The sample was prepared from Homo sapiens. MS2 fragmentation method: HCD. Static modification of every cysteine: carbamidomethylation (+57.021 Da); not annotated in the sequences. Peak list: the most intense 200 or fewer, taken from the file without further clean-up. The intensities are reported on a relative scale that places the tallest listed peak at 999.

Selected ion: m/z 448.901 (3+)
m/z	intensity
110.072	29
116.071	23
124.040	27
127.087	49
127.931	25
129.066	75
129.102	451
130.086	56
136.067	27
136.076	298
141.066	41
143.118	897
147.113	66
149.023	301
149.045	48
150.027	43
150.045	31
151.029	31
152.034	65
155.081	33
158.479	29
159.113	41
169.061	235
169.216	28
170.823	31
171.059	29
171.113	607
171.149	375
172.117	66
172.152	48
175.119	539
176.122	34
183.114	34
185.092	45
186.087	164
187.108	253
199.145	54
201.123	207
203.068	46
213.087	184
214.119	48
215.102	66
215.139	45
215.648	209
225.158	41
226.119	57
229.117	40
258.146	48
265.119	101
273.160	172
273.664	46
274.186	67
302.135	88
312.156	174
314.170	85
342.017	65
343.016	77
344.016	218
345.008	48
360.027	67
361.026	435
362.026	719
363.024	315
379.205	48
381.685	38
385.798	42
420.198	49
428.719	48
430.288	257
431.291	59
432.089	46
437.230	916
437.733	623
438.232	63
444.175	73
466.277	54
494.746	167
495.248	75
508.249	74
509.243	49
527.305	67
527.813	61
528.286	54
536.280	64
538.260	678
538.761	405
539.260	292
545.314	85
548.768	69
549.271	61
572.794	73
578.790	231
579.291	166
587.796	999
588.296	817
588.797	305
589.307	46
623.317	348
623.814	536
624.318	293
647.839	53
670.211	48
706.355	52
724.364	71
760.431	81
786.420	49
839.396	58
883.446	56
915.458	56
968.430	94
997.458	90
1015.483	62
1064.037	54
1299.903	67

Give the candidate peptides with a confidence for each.
- VAVSDVNDDVRR [0.99]

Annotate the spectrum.
143.118 (a2) | 159.113 (internal VS-CO) | 171.113 (b2) | 172.117 (b2 13C) | 175.119 (y1) | 176.122 (y1 13C) | 187.108 (internal VS) | 203.068 (internal SD) | 214.119 (internal VN) | 215.102 (internal DV) | 215.648 (y3^2) | 258.146 (internal AVS) | 273.160 (y4^2) | 273.664 (y4^2 13C) | 302.135 (internal VSD) | 428.719 (y7-NH3^2) | 430.288 (y3) | 431.291 (y3 13C) | 437.230 (y7^2) | 437.733 (y7^2 13C) | 438.232 (y7^2 13C2) | 444.175 (internal DVND) | 494.746 (y8^2) | 495.248 (y8^2 13C) | 527.305 (y4-H2O) | 528.286 (y4-NH3) | 538.260 (y9^2) | 538.761 (y9^2 13C) | 539.260 (y9^2 13C2) | 545.314 (y4) | 578.790 (y10-H2O^2) | 579.291 (y10-H2O^2 13C) | 587.796 (y10^2) | 588.296 (y10^2 13C) | 588.797 (y10^2 13C2) | 623.317 (y11^2)

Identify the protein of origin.
26S proteasome non-ATPase regulatory subunit 1 (PSMD1, Q99460), residues 605 to 616.

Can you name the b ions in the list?
b2.